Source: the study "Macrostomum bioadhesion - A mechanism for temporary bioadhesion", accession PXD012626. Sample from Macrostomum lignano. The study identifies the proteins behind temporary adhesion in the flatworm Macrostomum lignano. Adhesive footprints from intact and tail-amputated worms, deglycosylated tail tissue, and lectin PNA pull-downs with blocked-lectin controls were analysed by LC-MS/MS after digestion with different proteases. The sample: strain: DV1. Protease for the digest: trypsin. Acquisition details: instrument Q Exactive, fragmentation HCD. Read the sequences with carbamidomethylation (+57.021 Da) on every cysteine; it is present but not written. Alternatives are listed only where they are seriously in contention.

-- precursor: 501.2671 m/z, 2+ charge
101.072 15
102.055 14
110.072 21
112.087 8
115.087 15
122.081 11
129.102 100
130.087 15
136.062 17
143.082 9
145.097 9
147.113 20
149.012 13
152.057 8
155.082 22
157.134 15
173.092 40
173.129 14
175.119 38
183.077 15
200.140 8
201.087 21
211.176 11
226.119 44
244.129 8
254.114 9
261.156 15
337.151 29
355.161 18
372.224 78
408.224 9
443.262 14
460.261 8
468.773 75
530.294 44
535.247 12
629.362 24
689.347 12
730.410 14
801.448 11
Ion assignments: 101.072: imm(Q), 102.055: a1, 129.102: y1-18, 130.087: y1-17, 147.113: y1, 173.092: a2, 183.077: b2-18, 201.087: b2, 244.129: a3, 254.114: b3-18, 355.161: b4-18, 372.224: y3, 443.262: y4, 530.294: y5, 629.362: y6, 730.410: y7, 801.448: y8
Matches:
#1 EAATVSAPQK [99%]
Modifications: none; Chemical formula: C42H72N12O16; Monoisotopic mass: 1000.5189 Da; Precursor error: +0.7 ppm; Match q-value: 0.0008; Order not fixed by the main ion series: E1-A2, P8-Q9